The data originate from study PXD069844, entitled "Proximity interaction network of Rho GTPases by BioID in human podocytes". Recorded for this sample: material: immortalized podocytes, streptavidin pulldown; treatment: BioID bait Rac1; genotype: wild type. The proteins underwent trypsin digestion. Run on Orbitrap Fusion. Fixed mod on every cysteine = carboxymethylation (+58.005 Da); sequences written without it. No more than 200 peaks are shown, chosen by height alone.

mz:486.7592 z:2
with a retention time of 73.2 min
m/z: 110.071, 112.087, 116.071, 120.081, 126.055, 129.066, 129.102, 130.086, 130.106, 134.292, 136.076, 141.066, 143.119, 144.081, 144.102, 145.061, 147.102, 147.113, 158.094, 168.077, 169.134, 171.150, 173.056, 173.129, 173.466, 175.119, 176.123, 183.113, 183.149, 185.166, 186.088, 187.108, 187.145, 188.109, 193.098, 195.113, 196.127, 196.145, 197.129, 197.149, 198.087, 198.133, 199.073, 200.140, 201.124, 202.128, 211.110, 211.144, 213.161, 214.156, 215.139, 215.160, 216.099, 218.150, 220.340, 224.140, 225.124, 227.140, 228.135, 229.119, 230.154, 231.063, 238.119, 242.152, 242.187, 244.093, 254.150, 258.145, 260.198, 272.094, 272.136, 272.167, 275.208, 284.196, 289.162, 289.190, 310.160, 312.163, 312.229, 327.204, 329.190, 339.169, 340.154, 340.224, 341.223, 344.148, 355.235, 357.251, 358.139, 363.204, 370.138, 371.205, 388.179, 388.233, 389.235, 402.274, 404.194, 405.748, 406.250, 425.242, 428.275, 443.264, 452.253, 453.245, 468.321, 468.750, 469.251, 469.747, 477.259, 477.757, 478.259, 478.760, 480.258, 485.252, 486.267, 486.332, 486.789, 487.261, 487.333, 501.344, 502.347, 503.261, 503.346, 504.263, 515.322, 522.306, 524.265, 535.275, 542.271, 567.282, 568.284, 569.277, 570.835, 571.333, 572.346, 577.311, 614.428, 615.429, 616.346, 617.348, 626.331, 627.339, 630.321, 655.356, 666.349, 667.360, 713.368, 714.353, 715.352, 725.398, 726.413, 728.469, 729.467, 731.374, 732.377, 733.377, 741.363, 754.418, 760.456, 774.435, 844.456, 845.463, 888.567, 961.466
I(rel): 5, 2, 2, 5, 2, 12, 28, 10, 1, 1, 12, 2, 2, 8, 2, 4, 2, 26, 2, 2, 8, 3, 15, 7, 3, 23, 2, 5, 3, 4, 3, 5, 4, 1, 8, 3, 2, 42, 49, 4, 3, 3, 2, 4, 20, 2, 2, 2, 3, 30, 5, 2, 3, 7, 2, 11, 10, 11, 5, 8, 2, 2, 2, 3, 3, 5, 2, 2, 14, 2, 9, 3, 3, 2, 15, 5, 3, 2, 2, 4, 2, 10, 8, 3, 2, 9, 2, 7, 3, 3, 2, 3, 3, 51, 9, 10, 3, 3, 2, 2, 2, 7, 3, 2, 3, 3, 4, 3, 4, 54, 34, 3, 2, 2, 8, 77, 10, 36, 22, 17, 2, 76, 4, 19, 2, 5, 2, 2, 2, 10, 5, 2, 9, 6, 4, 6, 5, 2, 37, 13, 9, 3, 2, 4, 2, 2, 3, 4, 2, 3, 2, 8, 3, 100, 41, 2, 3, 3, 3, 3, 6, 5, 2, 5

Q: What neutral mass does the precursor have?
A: The expression (m/z − 1.00728) × 2 evaluates to 971.504 Da.

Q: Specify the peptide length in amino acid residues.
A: Length: 8 residues.

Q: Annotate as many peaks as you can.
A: 175.12 = y1 +R, 289.16 = y2 +N, 388.23 = y3 +V, 503.26 = y4 +D, 616.35 = y5 +L, 731.37 = y6 +D, 844.46 = y7 +I, 242.15 = b2 +QI, 158.09 = y1-NH3, 272.14 = y2-NH3, 371.21 = y3-NH3, 485.25 = y4-H2O, 713.37 = y6-H2O, 714.35 = y6-NH3, 224.14 = b2-H2O, 225.12 = b2-NH3, 339.17 = b3-H2O, 340.15 = b3-NH3, 452.25 = b4-H2O, 567.28 = b5-H2O, 666.35 = b6-H2O, 214.16 = a2, 477.76 = parent-H2O²⁺, 201.12 = ID-CO internal, 229.12 = ID internal, 344.15 = DLD internal, 112.09 = Imm-R-NH3, 176.12 = y1+i, 202.13 = ID-CO internal+i, 215.16 = a2+i, 389.24 = y3+i, 478.26 = parent-H2O²⁺+i, 478.76 = parent-H2O²⁺+2i, 504.26 = y4+i, 568.28 = b5-H2O+i, 617.35 = y5+i, 715.35 = y6-NH3+i, 732.38 = y6+i, 733.38 = y6+2i, 845.46 = y7+i

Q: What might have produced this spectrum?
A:
1. QIDLDVNR (99%)

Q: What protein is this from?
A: USP6 N-terminal-like protein (USP6NL, Q92738), residues 143 to 150.

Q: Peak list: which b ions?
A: b2.

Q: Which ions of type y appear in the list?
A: y1, y2, y3, y4, y5, y6 and y7.

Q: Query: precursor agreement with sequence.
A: By calculation the m/z is 486.7591, which means an error of +0.2 ppm.